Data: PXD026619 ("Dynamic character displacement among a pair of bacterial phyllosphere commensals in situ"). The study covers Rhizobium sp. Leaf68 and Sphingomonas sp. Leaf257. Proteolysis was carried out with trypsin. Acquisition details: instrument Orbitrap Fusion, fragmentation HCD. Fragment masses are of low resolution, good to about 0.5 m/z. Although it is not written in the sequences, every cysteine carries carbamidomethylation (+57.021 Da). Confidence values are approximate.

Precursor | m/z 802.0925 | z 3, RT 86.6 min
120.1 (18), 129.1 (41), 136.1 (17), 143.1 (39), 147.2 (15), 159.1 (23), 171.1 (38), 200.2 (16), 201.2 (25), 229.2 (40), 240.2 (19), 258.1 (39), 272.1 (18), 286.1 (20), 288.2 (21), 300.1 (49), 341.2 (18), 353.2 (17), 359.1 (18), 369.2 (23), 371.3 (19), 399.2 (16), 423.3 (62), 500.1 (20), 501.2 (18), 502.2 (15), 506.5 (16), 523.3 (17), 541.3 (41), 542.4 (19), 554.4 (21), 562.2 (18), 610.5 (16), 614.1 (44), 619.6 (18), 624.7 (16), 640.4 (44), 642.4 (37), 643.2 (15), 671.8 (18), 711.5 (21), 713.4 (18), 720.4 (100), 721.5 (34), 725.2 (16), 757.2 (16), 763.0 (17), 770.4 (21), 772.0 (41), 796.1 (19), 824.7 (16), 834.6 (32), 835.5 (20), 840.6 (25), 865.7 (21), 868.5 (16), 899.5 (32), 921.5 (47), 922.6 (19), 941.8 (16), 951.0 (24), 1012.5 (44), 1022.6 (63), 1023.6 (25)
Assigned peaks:
120.1 → imm(F)
129.1 → y1-H2O
143.1 → a2
147.2 → y1
171.1 → b2
272.1 → a3
300.1 → b3
423.3 → y3
523.3 → b5-H2O
541.3 → b5
542.4 → b5 isotope
554.4 → b11-H2O++
614.1 → b12++
640.4 → b6 or y12++
642.4 → b13++
711.5 → b7
720.4 → y6
721.5 → y6 isotope
796.1 → prec-H2O+++
834.6 → y7
835.5 → y7 isotope
840.6 → b8
921.5 → y8
922.6 → y8 isotope
1012.5 → b10
1022.6 → y9
1023.6 → y9 isotope
Sequences that fit: {"GLEKLVAEDGLTGVTSNPSIFEK": "near certain, 99%"}
PTMs: none
Precursor error: +1.0 ppm
Share of listed intensity explained: 56%
Cleavages seen: 14 of 22
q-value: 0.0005
From protein: Transaldolase (tal, A0ABU5LTT1)
Location: 28-50
Measured neutral mass: 2403.256 Da